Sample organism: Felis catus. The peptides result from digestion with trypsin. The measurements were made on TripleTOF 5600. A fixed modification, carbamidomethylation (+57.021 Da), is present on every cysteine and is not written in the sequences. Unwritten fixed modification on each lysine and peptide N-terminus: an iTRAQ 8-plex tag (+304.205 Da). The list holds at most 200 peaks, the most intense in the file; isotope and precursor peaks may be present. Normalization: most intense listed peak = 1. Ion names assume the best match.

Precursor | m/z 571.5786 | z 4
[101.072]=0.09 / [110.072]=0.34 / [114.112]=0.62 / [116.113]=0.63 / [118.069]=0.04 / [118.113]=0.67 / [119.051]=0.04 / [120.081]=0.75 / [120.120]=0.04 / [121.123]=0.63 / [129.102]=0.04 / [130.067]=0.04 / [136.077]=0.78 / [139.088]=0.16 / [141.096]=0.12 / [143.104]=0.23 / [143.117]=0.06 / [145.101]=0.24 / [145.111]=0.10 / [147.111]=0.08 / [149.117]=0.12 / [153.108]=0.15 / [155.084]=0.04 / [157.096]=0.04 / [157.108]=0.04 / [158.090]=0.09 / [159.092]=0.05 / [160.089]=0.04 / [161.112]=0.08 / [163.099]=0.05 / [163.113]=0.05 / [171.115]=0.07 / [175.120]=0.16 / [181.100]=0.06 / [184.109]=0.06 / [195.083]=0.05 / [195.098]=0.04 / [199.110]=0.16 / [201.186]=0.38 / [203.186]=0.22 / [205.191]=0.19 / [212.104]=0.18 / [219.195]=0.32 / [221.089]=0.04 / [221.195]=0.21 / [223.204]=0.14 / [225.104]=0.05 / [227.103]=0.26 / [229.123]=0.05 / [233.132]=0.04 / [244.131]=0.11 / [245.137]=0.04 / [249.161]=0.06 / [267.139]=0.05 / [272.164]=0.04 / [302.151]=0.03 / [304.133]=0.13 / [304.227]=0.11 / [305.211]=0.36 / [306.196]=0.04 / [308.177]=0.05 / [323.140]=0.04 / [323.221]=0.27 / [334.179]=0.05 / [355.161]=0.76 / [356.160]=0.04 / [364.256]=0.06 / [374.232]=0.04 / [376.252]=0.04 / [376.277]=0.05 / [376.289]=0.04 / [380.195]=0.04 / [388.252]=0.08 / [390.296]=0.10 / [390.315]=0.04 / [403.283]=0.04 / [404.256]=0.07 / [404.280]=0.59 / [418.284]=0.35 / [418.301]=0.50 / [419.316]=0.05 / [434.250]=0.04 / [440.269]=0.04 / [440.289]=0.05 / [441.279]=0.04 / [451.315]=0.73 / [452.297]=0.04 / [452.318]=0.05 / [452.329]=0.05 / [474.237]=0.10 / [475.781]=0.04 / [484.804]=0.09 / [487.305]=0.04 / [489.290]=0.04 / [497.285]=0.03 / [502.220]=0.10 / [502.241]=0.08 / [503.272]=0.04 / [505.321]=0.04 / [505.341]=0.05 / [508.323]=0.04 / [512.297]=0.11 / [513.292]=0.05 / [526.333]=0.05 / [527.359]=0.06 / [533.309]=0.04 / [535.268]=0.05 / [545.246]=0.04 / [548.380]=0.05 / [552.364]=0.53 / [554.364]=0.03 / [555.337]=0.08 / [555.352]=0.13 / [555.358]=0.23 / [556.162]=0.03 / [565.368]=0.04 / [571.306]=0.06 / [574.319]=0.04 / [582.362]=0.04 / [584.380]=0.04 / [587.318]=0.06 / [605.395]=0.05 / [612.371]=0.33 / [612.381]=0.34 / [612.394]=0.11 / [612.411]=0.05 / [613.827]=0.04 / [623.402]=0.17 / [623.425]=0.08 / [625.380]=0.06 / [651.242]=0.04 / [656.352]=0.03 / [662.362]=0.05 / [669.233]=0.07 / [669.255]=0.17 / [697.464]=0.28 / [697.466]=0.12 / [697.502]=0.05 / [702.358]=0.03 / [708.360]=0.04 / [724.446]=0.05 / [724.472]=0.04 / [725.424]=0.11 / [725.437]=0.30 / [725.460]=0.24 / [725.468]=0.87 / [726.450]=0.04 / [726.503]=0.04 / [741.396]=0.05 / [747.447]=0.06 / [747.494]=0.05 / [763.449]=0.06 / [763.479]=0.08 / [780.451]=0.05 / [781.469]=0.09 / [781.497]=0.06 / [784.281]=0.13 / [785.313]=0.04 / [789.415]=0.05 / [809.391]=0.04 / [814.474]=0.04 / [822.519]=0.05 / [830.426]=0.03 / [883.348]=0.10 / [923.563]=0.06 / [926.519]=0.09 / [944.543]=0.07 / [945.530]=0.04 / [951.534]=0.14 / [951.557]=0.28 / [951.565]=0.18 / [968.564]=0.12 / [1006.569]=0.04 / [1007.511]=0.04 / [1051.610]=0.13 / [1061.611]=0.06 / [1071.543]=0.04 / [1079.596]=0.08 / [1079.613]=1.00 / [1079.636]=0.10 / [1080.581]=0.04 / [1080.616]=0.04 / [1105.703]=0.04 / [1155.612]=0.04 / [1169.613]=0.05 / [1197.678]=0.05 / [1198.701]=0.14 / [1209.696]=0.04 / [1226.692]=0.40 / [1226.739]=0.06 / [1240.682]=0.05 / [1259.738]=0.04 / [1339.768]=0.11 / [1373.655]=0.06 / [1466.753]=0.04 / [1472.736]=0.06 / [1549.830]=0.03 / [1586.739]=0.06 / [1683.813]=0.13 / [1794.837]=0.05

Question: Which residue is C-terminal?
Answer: Lysine, K.

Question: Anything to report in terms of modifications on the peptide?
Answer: No reportable modification.

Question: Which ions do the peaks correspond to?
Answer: 451.315 y1 +K, 552.364 y2 +T, 623.402 y3 +A, 724.446 y4 +T, 781.469 y5 +G, 944.543 y6 +Y, 418.301 b1 +L, 555.358 b2 +H, 612.381 b3 +G, 725.460 b4 +L, 822.519 b5 +P, 951.557 b6 +E, 1079.613 b7 +Q, 1226.692 b8 +F, 1339.768 b9 +L, 605.395 y3-H2O, 763.449 y5-H2O, 926.519 y6-H2O, 1061.611 b7-H2O, 390.296 a1, 527.359 a2, 584.380 a3, 697.466 a4, 923.563 a6, 334.179 int. LYG, 355.161 int. PEQ, 101.072 imm(Q), 110.072 imm(H), 136.077 imm(Y), 305.211 intact tag, 114.112 reporter ion, 116.113 reporter ion, 118.113 reporter ion, 120.120 reporter ion, 121.123 reporter ion, 452.318 y1 isotope, 1080.616 b7 isotope

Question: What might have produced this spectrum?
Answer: LHGLPEQFLYGTATK
Estimated confidence: 0.99